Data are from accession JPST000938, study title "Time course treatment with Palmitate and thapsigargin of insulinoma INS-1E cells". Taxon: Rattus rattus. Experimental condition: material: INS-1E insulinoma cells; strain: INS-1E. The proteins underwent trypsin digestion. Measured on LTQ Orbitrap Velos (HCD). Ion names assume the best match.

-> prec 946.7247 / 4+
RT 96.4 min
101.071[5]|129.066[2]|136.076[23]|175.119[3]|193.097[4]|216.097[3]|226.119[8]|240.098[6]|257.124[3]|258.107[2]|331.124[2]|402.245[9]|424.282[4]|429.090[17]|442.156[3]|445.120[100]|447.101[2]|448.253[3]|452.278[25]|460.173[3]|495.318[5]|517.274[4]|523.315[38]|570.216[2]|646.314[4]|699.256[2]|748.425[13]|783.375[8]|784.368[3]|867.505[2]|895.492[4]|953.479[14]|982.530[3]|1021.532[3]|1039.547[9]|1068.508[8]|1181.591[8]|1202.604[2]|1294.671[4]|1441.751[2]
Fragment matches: [(175.119, "y1+ +R"), (402.245, "y3+ +LN"), (517.274, "y4+ +D"), (646.314, "y5+ +E"), (783.375, "y6+ +H"), (953.479, "y8+ +GL"), (1068.508, "y9+ +D"), (1181.591, "y10+ +L"), (1294.671, "y11+ +I"), (1441.751, "y12+ +F"), (452.278, "b1+ +[+304.2054]-F"), (523.315, "b2+ +A"), (748.425, "b4+ +PQ"), (895.492, "b5+ +F"), (982.530, "b6+ +S"), (1039.547, "b7+ +G"), (1202.604, "b8+ +Y"), (1021.532, "b7-H2O+"), (424.282, "a1+"), (495.318, "a2+"), (867.505, "a5+"), (216.097, "SQ internal"), (226.119, "PQ internal"), (240.098, "QE-H2O internal"), (257.124, "QQ internal"), (258.107, "QE internal"), (331.124, "QDS internal"), (460.173, "DSQE internal"), (101.071, "immonium Q"), (136.076, "immonium Y"), (784.368, "y6+ 13C")]
Candidate: [+304.2054]-FAPQFSGYQQQDSQELLAFILDGLHEDLNR (confidence 99%)
Mass error: -4.0 ppm; Backbone bonds with an ion: 17 of 29; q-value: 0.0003; Neutral mass: 3782.870 Da; Residues the ladder does not order: P3-Q4, Q9-A18, G23-L24, L28-N29